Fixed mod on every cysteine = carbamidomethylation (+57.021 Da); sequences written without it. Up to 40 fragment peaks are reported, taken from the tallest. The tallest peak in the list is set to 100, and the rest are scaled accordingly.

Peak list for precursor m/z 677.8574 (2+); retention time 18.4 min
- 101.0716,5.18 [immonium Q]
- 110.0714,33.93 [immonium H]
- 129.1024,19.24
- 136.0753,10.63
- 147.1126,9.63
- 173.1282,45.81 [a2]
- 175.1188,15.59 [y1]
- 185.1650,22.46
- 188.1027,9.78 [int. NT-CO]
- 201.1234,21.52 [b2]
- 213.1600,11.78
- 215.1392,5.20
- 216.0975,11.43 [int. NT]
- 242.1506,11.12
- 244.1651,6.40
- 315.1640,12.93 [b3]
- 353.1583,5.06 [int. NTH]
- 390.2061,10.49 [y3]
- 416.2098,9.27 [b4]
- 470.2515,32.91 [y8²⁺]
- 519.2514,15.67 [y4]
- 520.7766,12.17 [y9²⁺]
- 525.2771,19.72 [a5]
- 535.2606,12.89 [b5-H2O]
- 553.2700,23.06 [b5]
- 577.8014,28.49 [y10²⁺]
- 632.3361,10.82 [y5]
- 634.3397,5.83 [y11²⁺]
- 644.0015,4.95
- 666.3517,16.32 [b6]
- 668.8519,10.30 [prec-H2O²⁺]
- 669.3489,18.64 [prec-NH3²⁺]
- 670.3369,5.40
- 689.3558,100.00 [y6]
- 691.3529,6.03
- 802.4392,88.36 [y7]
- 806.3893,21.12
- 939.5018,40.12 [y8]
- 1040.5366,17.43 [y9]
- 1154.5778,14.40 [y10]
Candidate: SINTHLGIEQSR
P(correct): 0.99
PTMs: none
Calculated monoisotopic mass: 1353.7001 Da
Mass error: +0.1 ppm
Backbone bonds with an ion: 10 of 11
Precursor neutral mass: 1353.700 Da
Residues whose order the peaks leave open: Q10-S11

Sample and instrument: Species sampled: Homo sapiens. Sample conditions: run type: fraction series; strain: Hep3B; material: cells; health: hepatocellular carcinoma; method: Q Exactive, data-dependent LC-MS/MS; fraction: fraction 3. These are HCD spectra.